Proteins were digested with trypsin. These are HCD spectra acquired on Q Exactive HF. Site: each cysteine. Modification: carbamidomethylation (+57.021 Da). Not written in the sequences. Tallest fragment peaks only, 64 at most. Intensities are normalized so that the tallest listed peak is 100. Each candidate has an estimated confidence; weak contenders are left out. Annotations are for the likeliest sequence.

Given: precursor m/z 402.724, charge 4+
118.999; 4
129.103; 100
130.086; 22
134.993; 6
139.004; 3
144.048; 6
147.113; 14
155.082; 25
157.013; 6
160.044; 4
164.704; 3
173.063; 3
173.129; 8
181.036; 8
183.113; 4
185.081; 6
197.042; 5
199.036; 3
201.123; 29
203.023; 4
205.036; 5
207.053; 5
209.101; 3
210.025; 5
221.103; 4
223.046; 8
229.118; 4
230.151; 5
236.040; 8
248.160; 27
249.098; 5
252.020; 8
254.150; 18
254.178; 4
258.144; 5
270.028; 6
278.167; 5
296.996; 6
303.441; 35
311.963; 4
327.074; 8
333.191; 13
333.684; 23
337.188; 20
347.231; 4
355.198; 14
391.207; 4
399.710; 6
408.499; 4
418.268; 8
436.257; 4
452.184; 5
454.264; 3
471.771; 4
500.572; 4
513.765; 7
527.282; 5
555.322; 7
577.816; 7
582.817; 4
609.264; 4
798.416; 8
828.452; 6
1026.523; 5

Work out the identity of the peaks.
y1 +K 147.113 | y2 +T 248.160 | y3 +V 347.231 | y4 +A 418.268 | y5 +H 555.322 | y5++ 278.167 | y7 +DQ 798.416 | y7++ 399.710 | y9 +DI 1026.523 | y9++ 513.765 | y10++ +K 577.816 | b2 +PG 155.082 | b3 +V 254.150 | b4 +T 355.198 | b5 +V 454.264 | b10++ 527.282 | y1-H2O 129.103 | y1-NH3 130.086 | y2-H2O 230.151 | y4-NH3++ 201.123 | y6-H2O++ 333.191 | y6-NH3++ 333.684 | b4-H2O 337.188 | b5-H2O 436.257 | internal DI 229.118 | internal GVT 258.144

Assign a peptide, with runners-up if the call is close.
PGVTVKDIDQHAVTK (very high)